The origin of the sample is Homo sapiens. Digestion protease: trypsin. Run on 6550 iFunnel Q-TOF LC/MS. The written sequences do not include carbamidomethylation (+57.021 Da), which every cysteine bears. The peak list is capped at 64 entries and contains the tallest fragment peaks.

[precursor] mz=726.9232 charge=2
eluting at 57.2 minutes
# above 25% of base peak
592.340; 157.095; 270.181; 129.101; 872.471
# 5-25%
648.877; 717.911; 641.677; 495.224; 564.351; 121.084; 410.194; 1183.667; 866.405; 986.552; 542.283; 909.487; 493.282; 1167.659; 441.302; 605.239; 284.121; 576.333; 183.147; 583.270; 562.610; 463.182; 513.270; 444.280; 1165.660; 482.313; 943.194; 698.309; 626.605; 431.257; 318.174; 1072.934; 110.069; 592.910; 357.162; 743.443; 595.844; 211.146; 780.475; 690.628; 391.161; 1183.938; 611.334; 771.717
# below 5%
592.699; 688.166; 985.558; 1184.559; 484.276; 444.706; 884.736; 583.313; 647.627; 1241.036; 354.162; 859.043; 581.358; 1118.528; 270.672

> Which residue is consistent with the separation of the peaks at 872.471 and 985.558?
Spacing 113.087 -> leucine or isoleucine (L/I), residue mass 113.084.

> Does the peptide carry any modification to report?
Yes, namely carbamylation on the N-terminus.

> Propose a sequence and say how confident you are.
[+43.0058]-ILPTLEAVAALGNK
Conf.: fairly confident, 85%

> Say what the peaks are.
129.101 -> a1, 157.095 -> b1, 270.181 -> b2, 318.174 -> y3, 431.257 -> y4, 484.276 -> y10-18^2+, 493.282 -> y10^2+, 581.358 -> b5, 592.340 -> y12^2+, 611.334 -> internal-PTLEAV, 648.877 -> y13^2+, 717.911 -> precursor-18^2+, 743.443 -> y8, 872.471 -> y9, 985.558 -> y10, 1165.660 -> y12-18, 1183.667 -> y12